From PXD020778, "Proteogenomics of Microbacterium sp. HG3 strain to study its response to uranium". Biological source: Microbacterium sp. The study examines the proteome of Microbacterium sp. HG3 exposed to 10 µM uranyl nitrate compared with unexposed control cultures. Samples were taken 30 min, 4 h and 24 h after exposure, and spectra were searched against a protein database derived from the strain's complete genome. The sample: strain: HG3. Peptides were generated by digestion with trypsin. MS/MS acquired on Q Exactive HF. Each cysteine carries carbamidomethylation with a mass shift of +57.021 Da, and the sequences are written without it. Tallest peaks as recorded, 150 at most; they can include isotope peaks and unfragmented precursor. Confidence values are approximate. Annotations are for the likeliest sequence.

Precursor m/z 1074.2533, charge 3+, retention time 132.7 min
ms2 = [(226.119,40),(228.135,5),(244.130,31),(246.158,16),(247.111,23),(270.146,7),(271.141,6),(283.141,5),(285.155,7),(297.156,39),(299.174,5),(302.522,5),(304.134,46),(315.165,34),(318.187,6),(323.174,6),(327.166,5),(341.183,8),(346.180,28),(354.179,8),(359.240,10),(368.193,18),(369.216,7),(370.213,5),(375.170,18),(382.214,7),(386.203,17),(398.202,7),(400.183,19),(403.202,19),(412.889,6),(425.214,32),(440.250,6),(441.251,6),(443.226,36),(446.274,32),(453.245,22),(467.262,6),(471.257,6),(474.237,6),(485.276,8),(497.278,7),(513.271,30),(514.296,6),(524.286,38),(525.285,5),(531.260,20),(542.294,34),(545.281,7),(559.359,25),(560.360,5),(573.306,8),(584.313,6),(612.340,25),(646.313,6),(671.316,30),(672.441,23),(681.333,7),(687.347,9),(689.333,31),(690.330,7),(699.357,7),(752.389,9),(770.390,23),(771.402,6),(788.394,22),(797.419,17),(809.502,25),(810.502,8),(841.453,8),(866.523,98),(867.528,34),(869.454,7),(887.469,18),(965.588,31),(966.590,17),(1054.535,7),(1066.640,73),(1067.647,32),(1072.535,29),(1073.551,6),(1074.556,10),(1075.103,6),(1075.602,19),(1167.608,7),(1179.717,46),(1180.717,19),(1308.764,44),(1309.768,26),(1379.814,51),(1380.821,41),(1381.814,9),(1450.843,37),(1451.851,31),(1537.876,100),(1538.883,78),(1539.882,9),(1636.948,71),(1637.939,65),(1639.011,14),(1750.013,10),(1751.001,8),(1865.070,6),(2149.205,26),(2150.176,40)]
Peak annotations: 246.158 (y2), 359.240 (y3), 446.274 (y4), 559.359 (y5), 672.441 (y6), 809.502 (y7), 866.523 (y8), 965.588 (y9), 1066.640 (y10), 1179.717 (y11), 1308.764 (y12), 1379.814 (y13), 1450.843 (y14), 1537.876 (y15), 1636.948 (y16), 1750.013 (y17), 2149.205 (y21), 244.130 (b3), 315.165 (b4), 386.203 (b5), 443.226 (b6), 542.294 (b7), 689.333 (b8), 788.394 (b9), 887.469 (b10), 1072.535 (b12), 226.119 (b3-H2O), 297.156 (b4-H2O), 368.193 (b5-H2O), 425.214 (b6-H2O), 524.286 (b7-H2O), 671.316 (b8-H2O), 770.390 (b9-H2O), 869.454 (b10-H2O), 1054.535 (b12-H2O), 514.296 (a7), 228.135 (NI internal), 247.111 (VM(+15.99) internal), 270.146 (APT internal), 283.141 (NAP internal), 285.155 (VNA internal), 299.174 (AAGV internal), 304.134 (GVM(+15.99) internal), 346.180 (VM(+15.99)V internal), 375.170 (AGVM(+15.99) internal), 400.183 (PTSN internal), 403.202 (GVM(+15.99)V internal), 513.271 (PTSNI internal), 612.340 (PTSNIV internal), 525.285 (b7-H2O 13C), 560.360 (y5 13C), 690.330 (b8 13C), 810.502 (y7 13C), 867.528 (y8 13C), 966.590 (y9 13C), 1067.647 (y10 13C), 1180.717 (y11 13C), 1309.768 (y12 13C), 1380.821 (y13 13C), 1381.814 (y13 13C2), 1451.851 (y14 13C), 1538.883 (y15 13C), 1539.882 (y15 13C2), 1637.939 (y16 13C)
First choice: AATAAGVM(+15.99)VVNAPTSNIVSAAELTVGHILSLAR
Conf.: 99%
Mods: oxidation on M8
Elemental formula: C139H238N40O45S
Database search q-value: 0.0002